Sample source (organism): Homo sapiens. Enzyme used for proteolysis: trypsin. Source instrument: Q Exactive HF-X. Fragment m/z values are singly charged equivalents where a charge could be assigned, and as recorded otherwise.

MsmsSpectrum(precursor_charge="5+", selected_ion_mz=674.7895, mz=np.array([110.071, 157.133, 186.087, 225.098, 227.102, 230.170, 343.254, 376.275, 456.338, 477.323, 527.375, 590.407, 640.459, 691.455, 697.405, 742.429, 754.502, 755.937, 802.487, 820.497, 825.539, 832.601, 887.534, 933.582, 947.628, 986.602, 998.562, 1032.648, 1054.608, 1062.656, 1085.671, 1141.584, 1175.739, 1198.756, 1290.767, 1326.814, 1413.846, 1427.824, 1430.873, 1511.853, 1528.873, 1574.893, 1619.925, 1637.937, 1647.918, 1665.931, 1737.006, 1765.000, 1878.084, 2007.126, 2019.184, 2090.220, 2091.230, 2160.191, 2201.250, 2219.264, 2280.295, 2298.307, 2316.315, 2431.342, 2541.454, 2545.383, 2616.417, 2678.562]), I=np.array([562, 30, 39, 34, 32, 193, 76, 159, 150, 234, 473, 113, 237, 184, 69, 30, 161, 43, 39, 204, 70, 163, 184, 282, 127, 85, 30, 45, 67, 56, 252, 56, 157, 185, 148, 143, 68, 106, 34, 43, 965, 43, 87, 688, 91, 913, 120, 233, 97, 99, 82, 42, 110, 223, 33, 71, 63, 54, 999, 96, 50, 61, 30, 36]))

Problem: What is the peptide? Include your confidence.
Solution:
  (tmt)-LIAINANDPEASK(tmt)FHDIDDVK(tmt)K(tmt) (99%)

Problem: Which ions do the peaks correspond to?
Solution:
376.28 → y(1)
832.60 → y(3)
947.63 → y(4)
1062.66 → y(5)
1175.74 → y(6)
1290.77 → y(7)
1427.82 → y(8)
1574.89 → y(9)
2019.18 → y(11)
2090.22 → y(12)
697.41 → y(12)^3
2219.26 → y(13)
2316.32 → y(14)
2431.34 → y(15)
2545.38 → y(16)
2616.42 → y(17)
343.25 → b(1)
456.34 → b(2)
527.38 → b(3)
640.46 → b(4)
754.50 → b(5)
825.54 → b(6)
1054.61 → b(8)
2201.25 → y(13)-H2O
2298.31 → y(14)-H2O
186.09 → int NA
227.10 → int PE
742.43 → int PEASK(tmt)
110.07 → imm H
230.17 → tag ion

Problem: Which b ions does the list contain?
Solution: b1, b2, b3, b4, b5, b6 and b8.